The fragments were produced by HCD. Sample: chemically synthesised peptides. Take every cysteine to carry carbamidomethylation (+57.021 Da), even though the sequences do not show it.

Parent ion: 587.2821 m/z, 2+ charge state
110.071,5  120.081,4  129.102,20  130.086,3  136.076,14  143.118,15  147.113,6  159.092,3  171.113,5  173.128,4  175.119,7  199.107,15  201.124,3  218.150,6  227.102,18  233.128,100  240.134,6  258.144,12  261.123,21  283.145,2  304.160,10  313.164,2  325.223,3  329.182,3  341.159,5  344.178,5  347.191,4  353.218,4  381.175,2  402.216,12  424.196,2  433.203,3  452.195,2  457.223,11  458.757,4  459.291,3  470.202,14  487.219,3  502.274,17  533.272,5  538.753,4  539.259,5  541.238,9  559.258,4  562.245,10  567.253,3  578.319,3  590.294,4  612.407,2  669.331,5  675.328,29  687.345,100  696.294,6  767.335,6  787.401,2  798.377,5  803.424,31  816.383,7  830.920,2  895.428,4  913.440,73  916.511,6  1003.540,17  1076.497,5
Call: PYPEPGWEAK (0.99)
Bonds covered: 9 of 9; Observed mass: 1172.550 Da; Residues the ladder does not order: none
Interpreted peaks:
ion	m/z
y1-H2O+	129.102
y1-NH3+	130.086
imm(Y)	136.076
y1+	147.113
imm(W)	159.092
PE-CO internal	199.107
y2-NH3+	201.124
y2+	218.150
PE internal	227.102
a2+	233.128
b2+	261.123
y3-H2O+	329.182
PGW internal	341.159
y6++	344.178
y3+	347.191
PEPG internal	381.175
y8++	457.223
EPGW internal	470.202
b4+	487.219
y4+	533.272
y9++	538.753
y9++ M+1	539.259
PGWEA internal	541.238
PEPGW internal	567.253
y5+	590.294
y6-H2O+	669.331
y6+	687.345
PEPGWE internal	696.294
y7-H2O+	798.377
y7+	816.383
y8-H2O+	895.428
y8+	913.440
y9+	1076.497